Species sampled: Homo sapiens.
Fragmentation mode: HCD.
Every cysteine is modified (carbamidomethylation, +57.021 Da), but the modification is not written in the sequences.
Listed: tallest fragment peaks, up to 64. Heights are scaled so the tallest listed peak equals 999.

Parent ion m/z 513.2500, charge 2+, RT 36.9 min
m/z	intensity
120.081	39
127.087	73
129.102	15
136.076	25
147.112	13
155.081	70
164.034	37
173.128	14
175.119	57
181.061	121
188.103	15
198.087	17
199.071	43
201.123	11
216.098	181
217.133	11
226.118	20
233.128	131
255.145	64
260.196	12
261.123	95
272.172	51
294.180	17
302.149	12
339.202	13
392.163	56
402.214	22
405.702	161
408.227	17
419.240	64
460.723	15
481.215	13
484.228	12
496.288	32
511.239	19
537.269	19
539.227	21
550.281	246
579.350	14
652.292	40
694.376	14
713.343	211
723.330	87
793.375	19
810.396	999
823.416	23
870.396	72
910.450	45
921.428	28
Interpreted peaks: y6 (810.40), y4 (550.28), y5 (713.34), b2 (216.10), y6²⁺ (405.70), internal PY-CO (233.13), internal PY (261.12), y3 (419.24), y2-NH3 (255.15), y1 (175.12), internal PYM (392.16), y2 (272.17), b2-NH3 (199.07), F immonium (120.08), y7-NH3 (921.43), Y immonium (136.08), y3-NH3 (402.21), internal QP (226.12), y6-NH3 (793.38), b2-H2O (198.09), a2 (188.10)
Peptide call: SQPYMFPR 99%
PTMs: none
Chemical formula: C47H68N12O12S
Explained intensity: 75%
Backbone bonds with an ion: 6 of 7
Taxon: Homo sapiens
Measured neutral mass: 1024.485 Da